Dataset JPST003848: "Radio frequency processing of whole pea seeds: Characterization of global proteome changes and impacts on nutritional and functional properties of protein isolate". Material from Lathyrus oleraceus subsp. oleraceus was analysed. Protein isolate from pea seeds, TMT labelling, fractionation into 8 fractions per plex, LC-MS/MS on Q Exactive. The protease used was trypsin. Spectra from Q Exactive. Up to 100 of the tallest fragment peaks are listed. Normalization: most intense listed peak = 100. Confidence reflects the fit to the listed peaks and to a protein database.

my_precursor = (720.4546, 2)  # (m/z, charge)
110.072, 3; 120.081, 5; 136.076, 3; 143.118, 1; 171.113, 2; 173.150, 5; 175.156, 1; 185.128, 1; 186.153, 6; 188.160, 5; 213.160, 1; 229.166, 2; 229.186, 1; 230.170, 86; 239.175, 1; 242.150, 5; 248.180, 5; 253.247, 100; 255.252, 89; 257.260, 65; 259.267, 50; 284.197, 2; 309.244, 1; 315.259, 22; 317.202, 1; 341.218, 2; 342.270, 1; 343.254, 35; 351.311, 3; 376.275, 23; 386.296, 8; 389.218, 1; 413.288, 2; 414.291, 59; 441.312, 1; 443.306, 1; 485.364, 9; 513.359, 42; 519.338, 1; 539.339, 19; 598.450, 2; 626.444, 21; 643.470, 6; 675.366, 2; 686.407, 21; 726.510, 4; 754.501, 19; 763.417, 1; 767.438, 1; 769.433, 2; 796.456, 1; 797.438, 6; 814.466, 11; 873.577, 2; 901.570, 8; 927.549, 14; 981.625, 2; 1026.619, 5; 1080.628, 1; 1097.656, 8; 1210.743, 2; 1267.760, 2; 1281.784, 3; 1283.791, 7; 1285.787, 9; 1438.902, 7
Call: [+229.1629]-LAVLQFYK[+229.1629]
Assignment confidence: 0.99
Also possible: nothing close
PTMs: a TMT 6/10/11-plex tag on the N-terminus and a TMT 6/10/11-plex tag on K8
Monoisotopic mass: 1438.8954 Da
Matched intensity: 54%
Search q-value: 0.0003
Order taken from the database: none
Annotated peaks: 376.275 -> y1, 539.339 -> y2, 686.407 -> y3, 814.466 -> y4, 927.549 -> y5, 1026.619 -> y6, 1097.656 -> y7, 343.254 -> b1, 414.291 -> b2, 513.359 -> b3, 626.444 -> b4, 754.501 -> b5, 901.570 -> b6, 796.456 -> y4-H2O, 797.438 -> y4-NH3, 1080.628 -> y7-NH3, 315.259 -> a1, 386.296 -> a2, 485.364 -> a3, 598.450 -> a4, 726.510 -> a5, 873.577 -> a6, 143.118 -> int AV-CO, 171.113 -> int AV, 213.160 -> int VL, 242.150 -> int LQ, 284.197 -> int AVL, 341.218 -> int VLQ, 389.218 -> int LQF, 120.081 -> immonium F, 136.076 -> immonium Y, 230.170 -> whole tag